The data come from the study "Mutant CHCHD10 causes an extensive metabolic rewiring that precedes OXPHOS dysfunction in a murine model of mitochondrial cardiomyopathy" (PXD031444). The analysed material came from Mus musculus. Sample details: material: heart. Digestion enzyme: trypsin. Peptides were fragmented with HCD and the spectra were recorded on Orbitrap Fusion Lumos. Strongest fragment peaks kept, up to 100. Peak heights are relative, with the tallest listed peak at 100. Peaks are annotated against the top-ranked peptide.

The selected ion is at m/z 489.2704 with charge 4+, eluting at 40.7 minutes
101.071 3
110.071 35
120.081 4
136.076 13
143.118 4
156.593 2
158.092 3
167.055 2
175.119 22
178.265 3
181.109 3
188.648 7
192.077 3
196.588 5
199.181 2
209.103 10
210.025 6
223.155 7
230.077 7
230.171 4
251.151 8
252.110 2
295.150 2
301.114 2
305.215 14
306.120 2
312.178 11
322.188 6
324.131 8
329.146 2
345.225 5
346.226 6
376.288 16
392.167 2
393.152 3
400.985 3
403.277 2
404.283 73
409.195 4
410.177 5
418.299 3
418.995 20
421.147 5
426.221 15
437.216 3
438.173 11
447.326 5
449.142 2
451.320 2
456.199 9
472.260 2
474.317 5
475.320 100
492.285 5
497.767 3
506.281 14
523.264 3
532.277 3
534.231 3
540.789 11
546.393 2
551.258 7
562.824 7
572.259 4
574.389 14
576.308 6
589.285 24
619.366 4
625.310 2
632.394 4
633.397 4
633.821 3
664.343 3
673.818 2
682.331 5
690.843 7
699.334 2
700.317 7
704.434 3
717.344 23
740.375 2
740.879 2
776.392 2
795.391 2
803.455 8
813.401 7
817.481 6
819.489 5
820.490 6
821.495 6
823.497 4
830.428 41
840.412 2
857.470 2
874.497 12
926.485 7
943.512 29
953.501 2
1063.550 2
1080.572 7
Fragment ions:
m/z 175.119: y1
m/z 312.178: y2
m/z 156.593: y2^2
m/z 426.221: y3
m/z 589.285: y4
m/z 717.344: y5
m/z 830.428: y6
m/z 943.512: y7
m/z 472.260: y7^2
m/z 1080.572: y8
m/z 540.789: y8^2
m/z 576.308: y9^2
m/z 633.821: y10^2
m/z 690.843: y11^2
m/z 740.375: y12^2
m/z 404.283: b1
m/z 475.320: b2
m/z 574.389: b3
m/z 803.455: b5
m/z 874.497: b6
m/z 506.281: b7^2
m/z 562.824: b8^2
m/z 619.366: b9^2
m/z 158.092: y1-NH3
m/z 409.195: y3-NH3
m/z 572.259: y4-NH3
m/z 700.317: y5-NH3
m/z 813.401: y6-NH3
m/z 926.485: y7-NH3
m/z 1063.550: y8-NH3
m/z 532.277: y8-NH3^2
m/z 625.310: y10-NH3^2
m/z 682.331: y11-NH3^2
m/z 857.470: b6-NH3
m/z 497.767: b7-NH3^2
m/z 376.288: a1
m/z 447.326: a2
m/z 546.393: a3
m/z 181.109: int. AH-CO
m/z 209.103: int. AH
m/z 223.155: int. HL-CO
m/z 230.077: int. ND
m/z 251.151: int. HL
m/z 252.110: int. NH
m/z 301.114: int. NDA
m/z 322.188: int. AHL
m/z 324.131: int. DAH
m/z 329.146: int. VND
m/z 437.216: int. DAHL
m/z 438.173: int. NDAH
m/z 101.071: imm. Q
m/z 110.071: imm. H
m/z 136.076: imm. Y
m/z 305.215: tag ion
m/z 740.879: y12^2 iso1
Proposed peptides:
1. [TMTpro]-VAVNDAHLLQYNHR	high, 99%
Elemental formula: C80[13C]7H137N25[15N]2O24
Calculated monoisotopic mass: 1953.0505 Da
Intensity explained: 77%
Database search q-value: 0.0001
Protein match: Galectin-3 (Lgals3, P16110)
Residues: 225-238
Taxon: Mus musculus
Neutral mass: 1953.052 Da
Order not shown by the fragments: none